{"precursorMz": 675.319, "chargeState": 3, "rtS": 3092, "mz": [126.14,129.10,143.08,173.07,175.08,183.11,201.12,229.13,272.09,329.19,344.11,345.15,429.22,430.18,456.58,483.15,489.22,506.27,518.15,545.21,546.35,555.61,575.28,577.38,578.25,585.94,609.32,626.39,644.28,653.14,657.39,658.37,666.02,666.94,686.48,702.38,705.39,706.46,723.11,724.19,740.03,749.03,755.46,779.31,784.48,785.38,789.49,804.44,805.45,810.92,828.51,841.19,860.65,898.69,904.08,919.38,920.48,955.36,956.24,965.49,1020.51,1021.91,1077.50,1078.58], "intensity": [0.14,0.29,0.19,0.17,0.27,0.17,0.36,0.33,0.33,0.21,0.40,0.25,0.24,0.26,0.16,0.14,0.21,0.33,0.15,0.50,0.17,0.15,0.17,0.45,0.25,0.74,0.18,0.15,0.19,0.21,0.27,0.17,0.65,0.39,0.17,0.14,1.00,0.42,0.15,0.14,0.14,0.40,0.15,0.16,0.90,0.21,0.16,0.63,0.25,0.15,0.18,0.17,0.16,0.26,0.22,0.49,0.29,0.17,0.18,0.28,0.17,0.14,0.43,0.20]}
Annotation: y14^2 (784.48); y13^2 (749.03); b3 (344.11); a2 (201.12); b2 (229.13); y9 (965.49); y1 (175.08); b6 (657.39); y16^2 (898.69); a4 (429.22); y8 (828.51); y17^2 (956.24); y6 (686.48); y15^2 (841.19); y13-18^2 (740.03); y9^2 (483.15)
Match: LDDIAEEC[Propionamide]VHAAPDDLAR [0.70]
Observed mass: 2022.935 Da

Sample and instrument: The proteins had been digested by trypsin. Spectra were recorded on Orbitrap Fusion using HCD fragmentation. The fragment scans are low resolution (about ±0.5 m/z).